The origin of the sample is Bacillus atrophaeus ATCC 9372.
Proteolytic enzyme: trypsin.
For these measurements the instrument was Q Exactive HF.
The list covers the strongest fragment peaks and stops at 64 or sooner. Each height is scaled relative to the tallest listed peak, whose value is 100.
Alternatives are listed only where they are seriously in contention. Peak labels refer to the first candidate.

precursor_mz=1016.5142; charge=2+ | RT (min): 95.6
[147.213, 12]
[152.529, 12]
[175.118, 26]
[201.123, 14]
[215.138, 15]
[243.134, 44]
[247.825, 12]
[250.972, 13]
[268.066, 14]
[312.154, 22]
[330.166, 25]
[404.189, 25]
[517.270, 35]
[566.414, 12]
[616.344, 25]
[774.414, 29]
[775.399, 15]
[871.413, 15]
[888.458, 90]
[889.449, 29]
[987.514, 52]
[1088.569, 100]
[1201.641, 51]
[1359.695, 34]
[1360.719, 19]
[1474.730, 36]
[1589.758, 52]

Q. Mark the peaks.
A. y10 at 1088.569 | y8 at 888.458 | y15 at 1589.758 | y9 at 987.514 | y11 at 1201.641 | b2 at 243.134 | y14 at 1474.730 | y4 at 517.270 | y7 at 774.414 | y1 at 175.118 | y5 at 616.344 | b3 at 330.166 | y3 at 404.189 | b3-H2O at 312.154 | a2 at 215.138 | y8-NH3 at 871.413 | int. SI at 201.123

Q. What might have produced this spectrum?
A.
#1 LESIDDGTLTVNGTVINDR (prob. 99%)

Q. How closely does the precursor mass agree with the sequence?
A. Compared with the calculated m/z (1016.5133), the error amounts to +0.9 ppm.

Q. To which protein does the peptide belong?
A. Glutamine ABC transporter (ATP-binding protein) (BATR1942_11430, A0ABM5LZR0), residues 50 to 68.

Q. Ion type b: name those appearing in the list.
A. b2 and b3.

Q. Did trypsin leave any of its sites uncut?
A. Count: 0.